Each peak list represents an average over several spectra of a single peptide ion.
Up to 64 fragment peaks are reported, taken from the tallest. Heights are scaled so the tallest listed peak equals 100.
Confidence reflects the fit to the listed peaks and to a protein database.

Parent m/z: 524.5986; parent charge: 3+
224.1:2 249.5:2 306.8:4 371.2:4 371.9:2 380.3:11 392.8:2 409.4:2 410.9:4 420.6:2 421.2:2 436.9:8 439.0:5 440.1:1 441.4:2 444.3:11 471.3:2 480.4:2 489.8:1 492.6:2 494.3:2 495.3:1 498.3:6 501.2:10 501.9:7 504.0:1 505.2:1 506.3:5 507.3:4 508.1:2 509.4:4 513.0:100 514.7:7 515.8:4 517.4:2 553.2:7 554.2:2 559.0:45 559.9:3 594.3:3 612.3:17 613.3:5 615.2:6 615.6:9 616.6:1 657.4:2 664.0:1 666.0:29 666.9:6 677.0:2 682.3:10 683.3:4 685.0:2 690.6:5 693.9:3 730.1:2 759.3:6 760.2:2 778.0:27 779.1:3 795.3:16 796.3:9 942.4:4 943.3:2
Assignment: QLTIDELFNGEHR
Est. probability: 99%
Modifications: none
Molecular formula: C68H106N20O23
Matched intensity: 44%
Protein match: Glutamate--cysteine ligase (gcs1, Q09768)
Taxon: Schizosaccharomyces pombe
What each peak is:
441.4 → y3+
498.3 → y4+
612.3 → y5+
759.3 → y6+
380.3 → y6++
436.9 → y7++
501.2 → y8++
559.0 → y9++
615.6 → y10++
666.0 → y11++
444.3 → y11+++
594.3 → y5-H2O+
682.3 → b6-H2O+
795.3 → b7-H2O+
613.3 → y5+ isotope
683.3 → b6-H2O+ isotope
760.2 → y6+ isotope
796.3 → b7-H2O+ isotope

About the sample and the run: Sampled organism(s): Schizosaccharomyces pombe. Tandem mass spectra were obtained by CID. Fragment masses are of low resolution, good to about 0.5 m/z.